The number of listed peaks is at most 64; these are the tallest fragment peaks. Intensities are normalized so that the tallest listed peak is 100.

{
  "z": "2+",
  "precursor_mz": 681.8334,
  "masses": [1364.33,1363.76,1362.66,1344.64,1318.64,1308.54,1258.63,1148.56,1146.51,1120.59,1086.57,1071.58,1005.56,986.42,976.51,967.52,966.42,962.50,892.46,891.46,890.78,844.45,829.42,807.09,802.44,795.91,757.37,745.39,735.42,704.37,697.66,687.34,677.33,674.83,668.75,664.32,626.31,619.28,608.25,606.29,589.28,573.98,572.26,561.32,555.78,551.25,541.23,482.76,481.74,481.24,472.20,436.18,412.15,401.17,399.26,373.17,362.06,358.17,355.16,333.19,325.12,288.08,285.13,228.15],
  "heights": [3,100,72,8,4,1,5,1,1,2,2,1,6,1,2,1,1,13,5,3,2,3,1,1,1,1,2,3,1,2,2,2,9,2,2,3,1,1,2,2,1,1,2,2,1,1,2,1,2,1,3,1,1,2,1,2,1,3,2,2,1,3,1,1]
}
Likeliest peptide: GDDIAK[hydroxyisobutyryl]ATGDWK
Confidence: low, 40%
Ion assignments: y2 at 333.19, y5 at 606.29, y6 at 677.33, y7 at 891.46, y8 at 962.50, b3 at 288.08, b4 at 401.17, b5 at 472.20, b7 at 757.37, a4 at 373.17, precursor at 1362.66

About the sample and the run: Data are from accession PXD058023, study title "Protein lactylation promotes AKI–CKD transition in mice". This sample is of Mus musculus origin. Sample conditions: material: kidney. Digestion of the proteins employed trypsin. Source instrument: timsTOF Pro. Charge deconvolution was applied to those fragments whose charge was readable.